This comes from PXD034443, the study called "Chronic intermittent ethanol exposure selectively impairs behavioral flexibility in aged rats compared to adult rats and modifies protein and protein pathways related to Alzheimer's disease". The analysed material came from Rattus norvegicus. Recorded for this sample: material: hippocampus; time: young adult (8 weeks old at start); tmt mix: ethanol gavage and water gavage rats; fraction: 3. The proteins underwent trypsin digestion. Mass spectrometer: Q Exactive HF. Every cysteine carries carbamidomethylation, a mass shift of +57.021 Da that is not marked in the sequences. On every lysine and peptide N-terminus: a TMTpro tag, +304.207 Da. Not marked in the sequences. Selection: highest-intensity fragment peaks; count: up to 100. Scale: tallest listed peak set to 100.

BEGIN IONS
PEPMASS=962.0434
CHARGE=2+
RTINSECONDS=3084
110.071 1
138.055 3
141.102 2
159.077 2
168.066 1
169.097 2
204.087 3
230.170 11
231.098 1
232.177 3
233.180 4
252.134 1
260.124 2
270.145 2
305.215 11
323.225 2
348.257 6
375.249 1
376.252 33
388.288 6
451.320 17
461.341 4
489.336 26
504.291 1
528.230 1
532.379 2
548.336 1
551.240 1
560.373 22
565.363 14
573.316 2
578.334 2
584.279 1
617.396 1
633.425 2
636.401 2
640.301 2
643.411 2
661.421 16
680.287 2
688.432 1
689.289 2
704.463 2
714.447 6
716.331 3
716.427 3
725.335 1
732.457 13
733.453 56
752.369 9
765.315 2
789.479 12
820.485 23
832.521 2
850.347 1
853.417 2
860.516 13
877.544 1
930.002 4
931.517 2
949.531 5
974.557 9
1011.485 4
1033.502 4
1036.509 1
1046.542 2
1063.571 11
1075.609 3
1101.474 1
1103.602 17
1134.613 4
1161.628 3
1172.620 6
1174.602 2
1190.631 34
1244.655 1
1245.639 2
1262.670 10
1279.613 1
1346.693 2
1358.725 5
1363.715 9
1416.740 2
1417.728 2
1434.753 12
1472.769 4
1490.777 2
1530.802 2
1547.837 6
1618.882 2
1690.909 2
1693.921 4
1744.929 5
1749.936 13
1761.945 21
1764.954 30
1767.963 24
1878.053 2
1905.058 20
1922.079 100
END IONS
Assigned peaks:
141.102 int PA-CO
169.097 int PA
305.215 intact tag
348.257 a1
376.252 b1
451.320 y1
461.341 a2
489.336 b2
532.379 a3
548.336 y2-NH3
560.373 b3
565.363 y2
633.425 a4
636.401 y3
643.411 b4-H2O
661.421 b4
704.463 a5
714.447 b5-H2O
716.427 y4-NH3
732.457 b5
733.453 y4
789.479 b6
820.485 y5
832.521 a7
860.516 b7
931.517 y6-H2O
949.531 y6
974.557 b8
1046.542 y7-NH3
1063.571 y7
1075.609 a9
1103.602 b9
1134.613 y8
1172.620 b10-H2O
1174.602 y9-NH3
1190.631 b10
1244.655 y10-H2O
1245.639 y10-NH3
1262.670 y10
1346.693 y11-NH3
1358.725 b12
1363.715 y11
1416.740 y12-H2O
1417.728 y12-NH3
1434.753 y12
1472.769 b13
1530.802 y13-NH3
1547.837 y13
Ranking:
- AIATAGANESPANK (0.99)
Modified residues: only the fixed ones; Elemental formula: C70[13C]14H141N19[15N]4O27; Calculated mass: 1922.0718 Da; Precursor mass error: +0.2 ppm; Explained intensity: 58%; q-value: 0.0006; Peptide ends: one end was not made by the enzyme; Order not shown by the fragments: none